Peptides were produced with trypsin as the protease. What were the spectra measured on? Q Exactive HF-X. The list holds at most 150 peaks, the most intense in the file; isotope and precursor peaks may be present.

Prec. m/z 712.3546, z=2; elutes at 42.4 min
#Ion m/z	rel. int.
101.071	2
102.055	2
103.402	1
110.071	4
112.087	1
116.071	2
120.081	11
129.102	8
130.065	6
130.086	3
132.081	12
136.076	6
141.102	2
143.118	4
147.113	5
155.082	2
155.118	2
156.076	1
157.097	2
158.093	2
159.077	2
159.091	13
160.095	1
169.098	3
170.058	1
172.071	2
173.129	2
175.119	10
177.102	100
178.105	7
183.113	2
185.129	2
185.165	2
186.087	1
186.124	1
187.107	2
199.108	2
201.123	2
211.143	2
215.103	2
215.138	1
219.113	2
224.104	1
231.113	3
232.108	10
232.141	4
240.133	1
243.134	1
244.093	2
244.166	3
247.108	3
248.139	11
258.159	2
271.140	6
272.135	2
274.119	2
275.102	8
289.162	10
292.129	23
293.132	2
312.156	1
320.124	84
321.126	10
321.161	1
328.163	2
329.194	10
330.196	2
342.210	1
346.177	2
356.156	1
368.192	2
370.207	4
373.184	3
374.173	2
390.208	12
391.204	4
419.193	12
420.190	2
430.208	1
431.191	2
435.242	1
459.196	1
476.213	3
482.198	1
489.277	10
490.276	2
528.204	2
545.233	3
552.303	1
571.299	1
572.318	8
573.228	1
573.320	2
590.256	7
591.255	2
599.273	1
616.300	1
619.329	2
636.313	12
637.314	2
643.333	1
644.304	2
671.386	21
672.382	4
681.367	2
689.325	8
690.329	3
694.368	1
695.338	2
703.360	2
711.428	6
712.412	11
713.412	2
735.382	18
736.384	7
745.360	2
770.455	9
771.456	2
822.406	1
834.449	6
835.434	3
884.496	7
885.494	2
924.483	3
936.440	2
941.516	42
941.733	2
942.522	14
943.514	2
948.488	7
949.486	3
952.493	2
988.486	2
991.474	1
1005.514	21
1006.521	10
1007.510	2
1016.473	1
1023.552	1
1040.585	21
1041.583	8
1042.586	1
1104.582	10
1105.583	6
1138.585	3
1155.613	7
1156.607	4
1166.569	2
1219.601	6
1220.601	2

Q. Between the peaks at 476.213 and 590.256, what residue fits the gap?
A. It works out to 114.043, which fits asparagine (N) (residue mass 114.043).

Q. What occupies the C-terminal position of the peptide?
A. Arginine, symbol R.

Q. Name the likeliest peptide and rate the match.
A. [+57.0215]-FDVGNVVM[+15.9949]VTGGR
Assignment confidence: fairly confident, 90%

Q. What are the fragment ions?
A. 175.119 -> y1; 232.141 -> y2; 289.162 -> y3; 390.208 -> y4; 489.277 -> y5; 636.313 -> y6; 735.382 -> y7; 368.192 -> y7^2; 834.449 -> y8; 948.488 -> y9; 1005.514 -> y10; 1104.582 -> y11; 1219.601 -> y12; 320.124 -> b2; 419.193 -> b3; 476.213 -> b4; 590.256 -> b5; 689.325 -> b6; 158.093 -> y1-NH3; 272.135 -> y3-NH3; 373.184 -> y4-NH3; 572.318 -> y6-CH4SO; 671.386 -> y7-CH4SO; 770.455 -> y8-CH4SO; 884.496 -> y9-CH4SO; 941.516 -> y10-CH4SO; 988.486 -> y10-NH3; 1040.585 -> y11-CH4SO; 1155.613 -> y12-CH4SO; 573.228 -> b5-NH3; 177.102 -> a1; 292.129 -> a2; 129.102 -> internal VG-CO; 157.097 -> internal VG; 159.077 -> internal TG; 172.071 -> internal GN; 173.129 -> internal VT-CO; 183.113 -> internal VT-H2O; 187.107 -> internal DV-CO; 201.123 -> internal VT; 215.103 -> internal DV; 271.140 -> internal VGN; 346.177 -> internal VVM[+15.9949]; 370.207 -> internal VGNV; 112.087 -> imm. R-NH3; 120.081 -> imm. F; 178.105 -> a1+i; 293.132 -> a2+i; 321.126 -> b2+i; 490.276 -> y5+i; 573.320 -> y6-CH4SO+i; 591.255 -> b5+i; 637.314 -> y6+i; 690.329 -> b6+i; 736.384 -> y7+i; 771.456 -> y8-CH4SO+i; 885.494 -> y9-CH4SO+i; 942.522 -> y10-CH4SO+i; 949.486 -> y9+i; 1006.521 -> y10+i; 1041.583 -> y11-CH4SO+i; 1042.586 -> y11-CH4SO+2i; 1105.583 -> y11+i; 1156.607 -> y12-CH4SO+i; 1220.601 -> y12+i

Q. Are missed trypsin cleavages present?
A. No missed sites.

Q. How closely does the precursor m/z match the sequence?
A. We calculate m/z 712.3536, so the error is +1.5 ppm.

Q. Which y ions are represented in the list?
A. y1, y2, y3, y4, y5, y6, y7, y8, y9, y10, y11 and y12.